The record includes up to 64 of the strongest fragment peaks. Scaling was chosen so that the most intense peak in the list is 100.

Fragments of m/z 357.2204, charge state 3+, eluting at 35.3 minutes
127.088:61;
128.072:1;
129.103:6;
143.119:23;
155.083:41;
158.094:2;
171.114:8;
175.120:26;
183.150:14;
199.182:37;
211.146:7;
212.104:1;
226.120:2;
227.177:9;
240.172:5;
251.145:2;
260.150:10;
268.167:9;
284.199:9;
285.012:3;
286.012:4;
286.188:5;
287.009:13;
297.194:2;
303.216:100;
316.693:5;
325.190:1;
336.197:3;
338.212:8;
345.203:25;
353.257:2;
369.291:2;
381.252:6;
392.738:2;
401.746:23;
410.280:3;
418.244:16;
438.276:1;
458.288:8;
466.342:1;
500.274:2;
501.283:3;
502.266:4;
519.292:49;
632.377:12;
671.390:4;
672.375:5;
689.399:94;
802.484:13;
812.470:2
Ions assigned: 175.120 is y1 | 303.216 is y2 | 418.244 is y3 | 519.292 is y4 | 260.150 is y4^2+ | 632.377 is y5 | 316.693 is y5^2+ | 689.399 is y6 | 345.203 is y6^2+ | 802.484 is y7 | 401.746 is y7^2+ | 458.288 is y8^2+ | 338.212 is y9^3+ | 155.083 is b2 | 268.167 is b3 | 381.252 is b4 | 438.276 is b5 | 158.094 is y1-NH3 | 286.188 is y2-NH3 | 501.283 is y4-H2O | 502.266 is y4-NH3 | 251.145 is y4-H2O^2+ | 671.390 is y6-H2O | 672.375 is y6-NH3 | 336.197 is y6-H2O^2+ | 392.738 is y7-H2O^2+ | 127.088 is a2 | 240.172 is a3 | 353.257 is a4 | 410.280 is a5 | 143.119 is int(LG-CO) | 171.114 is int(LG) | 183.150 is int(PL-CO) | 199.182 is int(LL-CO) | 211.146 is int(PL) | 227.177 is int(LL) | 284.199 is int(LLG)
Best candidate: GPLLGITDKR [very strong]
PTMs: none
Formula: C47H84N14O14
Calculated mass: 1068.6291 Da
Precursor error: +9.5 ppm
Bonds covered: 9 of 9
Source protein: Aprataxin and PNK-like factor (APLF, Q8IW19)
Measured neutral mass: 1068.639 Da
Residues whose order the peaks leave open: none

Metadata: The material is from Homo sapiens. Peptides were produced with trypsin as the protease. The fragments were produced by HCD.